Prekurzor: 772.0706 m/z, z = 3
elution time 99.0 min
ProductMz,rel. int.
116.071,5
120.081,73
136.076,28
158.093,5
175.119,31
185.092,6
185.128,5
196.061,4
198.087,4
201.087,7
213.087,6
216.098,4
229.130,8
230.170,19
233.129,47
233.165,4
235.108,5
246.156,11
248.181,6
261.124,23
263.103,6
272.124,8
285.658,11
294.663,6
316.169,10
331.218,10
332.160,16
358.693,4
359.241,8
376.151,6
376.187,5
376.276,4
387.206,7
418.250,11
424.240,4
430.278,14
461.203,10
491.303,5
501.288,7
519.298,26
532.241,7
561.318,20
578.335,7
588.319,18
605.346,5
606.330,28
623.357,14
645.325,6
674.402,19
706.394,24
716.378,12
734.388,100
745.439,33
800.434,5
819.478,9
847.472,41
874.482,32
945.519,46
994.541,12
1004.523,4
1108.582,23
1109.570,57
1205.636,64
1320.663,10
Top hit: [TMT6plex]-TSTSQLFDPYAEALMAIAR - 0.99
Precursor mass error: +0.9 ppm | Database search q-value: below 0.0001 | Residues whose order the peaks leave open: none
Matched peaks: b5 (734.388), immonium F (120.081), y11 (1205.636), b8 (1109.570), internal-PY-CO (233.129), y9 (945.519), b6 (847.472), y7 (745.439), y8 (874.482), y1 (175.119), immonium Y (136.076), b4 (606.330), b3 (519.298), a5 (706.394), y10 (1108.582), internal-PY (261.124), y5 (561.318), whole tag (230.170), y6 (674.402), b4-H2O (588.319), internal-PYA (332.160), y4 (430.278), b7 (994.541), b5-H2O (716.378), b2 (418.250), y2 (246.156), b1 (331.218), internal-ALM (316.169), y12 (1320.663), internal-PYAE (461.203), a6 (819.478), y2-NH3 (229.130), internal-AEA (272.124), y3 (359.241), internal-AE (201.087), b3-H2O (501.288), a4 (578.335), internal-ALMA (387.206), internal-PYAEA (532.241), internal-DP-CO (185.092), internal-DP (213.087), internal-PYAEAL (645.325), internal-DPY (376.151), internal-FD (263.103), y1-NH3 (158.093), a3 (491.303), internal-YA (235.108), internal-AL (185.128), internal-LFD (376.187), internal-SQ (216.098), internal-SQ-H2O (198.087)

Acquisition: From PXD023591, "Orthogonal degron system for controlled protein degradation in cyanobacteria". Origin (species): Synechococcus elongatus PCC 7942 = FACHB-805. The sample: strain: PCC 7942; method: TMT labelling, nanoLC-MS/MS Q Exactive HF-X, HCD DDA; mixed conditions: uninduced, 2 h induced, 4 h induced degron system (3 replicates each). Protease: trypsin.